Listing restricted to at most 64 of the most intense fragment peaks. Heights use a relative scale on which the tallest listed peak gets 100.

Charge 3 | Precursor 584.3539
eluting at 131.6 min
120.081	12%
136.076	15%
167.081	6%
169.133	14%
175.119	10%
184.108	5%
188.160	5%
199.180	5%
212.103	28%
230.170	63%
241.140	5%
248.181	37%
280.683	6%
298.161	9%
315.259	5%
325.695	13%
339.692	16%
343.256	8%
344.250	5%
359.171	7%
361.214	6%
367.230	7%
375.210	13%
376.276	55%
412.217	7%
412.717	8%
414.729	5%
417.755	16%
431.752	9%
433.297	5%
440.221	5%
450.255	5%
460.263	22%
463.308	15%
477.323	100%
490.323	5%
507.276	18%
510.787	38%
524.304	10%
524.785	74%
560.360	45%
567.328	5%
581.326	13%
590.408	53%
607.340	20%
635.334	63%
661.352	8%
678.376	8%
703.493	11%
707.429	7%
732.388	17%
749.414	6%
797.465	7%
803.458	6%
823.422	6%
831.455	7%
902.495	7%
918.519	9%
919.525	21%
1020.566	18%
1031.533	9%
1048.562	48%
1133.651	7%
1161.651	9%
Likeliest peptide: (tmt)-RYEALGEIITK(tmt)
Chance of being right: 0.99
Modified residues: a TMT 6/10/11-plex tag on the N-terminus and a TMT 6/10/11-plex tag on K11 | Elemental formula: C74[13C]8H137N17[15N]2O22 | Matched intensity: 54% | Cleavages seen: 8 of 10 | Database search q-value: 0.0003 | Protein: Cotranscriptional regulator ARB2A (ARB2A, Q8WUF8) | Protein positions: 97-107 | Measured neutral mass: 1750.040 Da | Stretches of unproven order: R1-E3
Assignments:
y(2)+	477.323
b(7)++	524.785
cleaved tag	230.170
y(1)+	376.276
y(3)+	590.408
b(7)+	1048.562
b(6)++	460.263
b(6)+	919.525
a(7)+	1020.566
b(4)-NH3+	732.388
b(3)++	339.692
Imm-Y	136.076
b(8)++	581.326
b(4)++	375.210
y(4)+	703.493
b(7)-NH3+	1031.533
b(5)++	431.752
b(8)+	1161.651
b(3)-NH3+	661.352
b(3)+	678.376
b(6)-NH3+	902.495
a(8)+	1133.651
b(4)+	749.414

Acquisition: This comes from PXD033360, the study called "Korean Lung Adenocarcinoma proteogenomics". Species of origin: Homo sapiens. Sample conditions: material: lung tissue; clinical group: never-smoker lung adenocarcinoma without EGFR or ALK alteration; extract: tryptic peptides, high-pH reversed-phase fraction, global proteome; fraction: 5. The protease here was trypsin. Instrument and fragmentation method: Q Exactive, HCD.